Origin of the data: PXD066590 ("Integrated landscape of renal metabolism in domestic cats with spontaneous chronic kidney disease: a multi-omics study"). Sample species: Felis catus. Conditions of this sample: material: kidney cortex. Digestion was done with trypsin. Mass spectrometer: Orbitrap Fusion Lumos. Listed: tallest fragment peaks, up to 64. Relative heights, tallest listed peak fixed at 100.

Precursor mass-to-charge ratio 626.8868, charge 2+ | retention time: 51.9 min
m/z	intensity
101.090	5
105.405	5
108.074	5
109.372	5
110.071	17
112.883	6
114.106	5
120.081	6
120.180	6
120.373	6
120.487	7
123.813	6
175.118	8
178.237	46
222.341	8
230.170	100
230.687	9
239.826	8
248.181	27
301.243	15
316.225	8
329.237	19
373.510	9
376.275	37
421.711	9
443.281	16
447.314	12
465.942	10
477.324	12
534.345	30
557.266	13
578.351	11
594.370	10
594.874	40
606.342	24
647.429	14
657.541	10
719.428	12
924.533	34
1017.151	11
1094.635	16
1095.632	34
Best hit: [TMT6plex]-VNYIGTK[TMT6plex]
Confidence: firm, 99%
Molecular formula: C52[13C]8H99N11[15N]2O15
Intensity explained: 47%
Protein match: NAD(P) dependent 3-beta-hydroxysteroid dehydrogenase NSDHL (NSDHL, A0ABI7VRK9)
Species: Felis catus
Observed mass: 1251.759 Da
Annotation: 230.170 is cleaved tag | 376.275 is y1 | 924.533 is y6 | 534.345 is y3 | 606.342 is b3 | 329.237 is b1 | 443.281 is b2 | 301.243 is a1 | 647.429 is y4 | 719.428 is b4 | 477.324 is y2 | 578.351 is a3